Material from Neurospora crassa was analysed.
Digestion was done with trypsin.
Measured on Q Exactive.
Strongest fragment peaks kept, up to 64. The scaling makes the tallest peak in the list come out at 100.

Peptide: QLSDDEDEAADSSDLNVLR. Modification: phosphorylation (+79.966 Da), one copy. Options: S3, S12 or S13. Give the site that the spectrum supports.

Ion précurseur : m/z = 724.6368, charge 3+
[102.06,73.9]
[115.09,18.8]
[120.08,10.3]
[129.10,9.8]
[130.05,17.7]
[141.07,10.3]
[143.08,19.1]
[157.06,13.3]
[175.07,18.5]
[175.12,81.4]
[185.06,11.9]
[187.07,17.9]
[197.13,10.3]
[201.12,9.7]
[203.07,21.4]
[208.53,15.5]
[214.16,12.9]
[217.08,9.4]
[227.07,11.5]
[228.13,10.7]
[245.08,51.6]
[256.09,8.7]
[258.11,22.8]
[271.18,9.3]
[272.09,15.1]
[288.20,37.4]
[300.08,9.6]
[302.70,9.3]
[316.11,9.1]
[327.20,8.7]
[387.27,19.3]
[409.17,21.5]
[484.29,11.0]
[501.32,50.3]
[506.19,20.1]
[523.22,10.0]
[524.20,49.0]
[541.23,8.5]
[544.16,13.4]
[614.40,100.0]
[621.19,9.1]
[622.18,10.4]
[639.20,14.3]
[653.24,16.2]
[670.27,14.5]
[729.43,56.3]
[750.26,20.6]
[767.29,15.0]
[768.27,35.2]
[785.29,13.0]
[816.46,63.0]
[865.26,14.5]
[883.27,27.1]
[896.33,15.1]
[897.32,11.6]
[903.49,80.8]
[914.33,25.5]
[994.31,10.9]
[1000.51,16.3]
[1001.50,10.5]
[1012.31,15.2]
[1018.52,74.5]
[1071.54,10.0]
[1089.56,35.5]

S3 bears the modification, and the peptide is QLS(+79.97)DDEDEAADSSDLNVLR. Judged by y8 at 903.49, y9 at 1018.52 and y10 at 1089.56, the fit is to S3 and not to S12. y7 at 816.46, y8 at 903.49 and y9 at 1018.52 can be matched with the modification on S3, but not with it on S13.

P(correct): 0.99
Peaks accounted for: 175.12 -> y1, 288.20 -> y2, 387.27 -> y3, 501.32 -> y4, 614.40 -> y5, 729.43 -> y6, 816.46 -> y7, 903.49 -> y8, 1018.52 -> y9, 1089.56 -> y10, 639.20 -> b5, 883.27 -> b7, 1012.31 -> b8, 271.18 -> y2-NH3, 484.29 -> y4-NH3, 1000.51 -> y9-H2O, 1001.50 -> y9-NH3, 1071.54 -> y10-H2O, 541.23 -> b5-H3PO4, 621.19 -> b5-H2O, 670.27 -> b6-H3PO4, 785.29 -> b7-H3PO4, 865.26 -> b7-H2O, 914.33 -> b8-H3PO4, 994.31 -> b8-H2O, 214.16 -> a2, 115.09 -> int. AA-CO, 143.08 -> int. AA, 157.06 -> int. SS-H2O, 175.07 -> int. SS, 185.06 -> int. DS-H2O, 187.07 -> int. AD, 203.07 -> int. DS, 217.08 -> int. DE-CO, 227.07 -> int. DE-H2O, 228.13 -> int. LN, 245.08 -> int. DE, 258.11 -> int. AAD, 316.11 -> int. DEA, 327.20 -> int. LNV, 102.06 -> immonium E